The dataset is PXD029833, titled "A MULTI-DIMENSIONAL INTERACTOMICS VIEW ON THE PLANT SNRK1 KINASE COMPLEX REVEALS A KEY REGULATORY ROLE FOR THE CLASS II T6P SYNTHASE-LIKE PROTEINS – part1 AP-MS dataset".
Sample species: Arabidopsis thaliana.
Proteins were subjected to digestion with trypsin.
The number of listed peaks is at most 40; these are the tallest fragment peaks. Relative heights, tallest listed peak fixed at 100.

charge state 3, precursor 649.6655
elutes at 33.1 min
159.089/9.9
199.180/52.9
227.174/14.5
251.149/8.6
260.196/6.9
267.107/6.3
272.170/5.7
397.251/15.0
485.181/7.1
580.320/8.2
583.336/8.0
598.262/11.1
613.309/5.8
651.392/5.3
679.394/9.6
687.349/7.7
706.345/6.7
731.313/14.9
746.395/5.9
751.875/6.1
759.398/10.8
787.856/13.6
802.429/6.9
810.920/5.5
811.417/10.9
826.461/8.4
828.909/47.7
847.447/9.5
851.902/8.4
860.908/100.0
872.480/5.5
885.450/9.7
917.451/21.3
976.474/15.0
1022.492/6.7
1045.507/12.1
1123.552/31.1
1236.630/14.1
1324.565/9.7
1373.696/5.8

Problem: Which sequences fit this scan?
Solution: LIAM(+15.99)EHLFETYWHLK (0.99)

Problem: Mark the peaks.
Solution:
y2 260.196
y3 397.251
y4 583.336
y5 746.395
y6 847.447
y7 976.474
y8 1123.552
y9 1236.630
y10 1373.696
y10 2+ 687.349
y11 2+ 751.875
y13 2+ 860.908
y14 2+ 917.451
b2 227.174
y13-CH4SO 2+ 828.909
y13-H2O 2+ 851.902
y14-CH4SO 2+ 885.450
a2 199.180
internal HL 251.149
internal EH 267.107
internal AM(+15.99)EH 485.181
imm. W 159.089

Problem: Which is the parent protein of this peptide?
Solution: Probable alpha,alpha-trehalose-phosphate synthase [UDP-forming] 8 (TPS8, Q0WUI9), residues 351 to 365; the same sequence is also encoded elsewhere (other genes: 3).

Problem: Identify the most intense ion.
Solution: The peak at m/z 860.908 is the ion y13 2+, which here means the last 13 residues (AMEHLFETYWHLK), charge 2+.

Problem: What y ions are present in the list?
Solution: y2, y3, y4, y5, y6, y7, y8, y9, y10, y11, y13 and y14.

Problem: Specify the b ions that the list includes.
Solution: b2.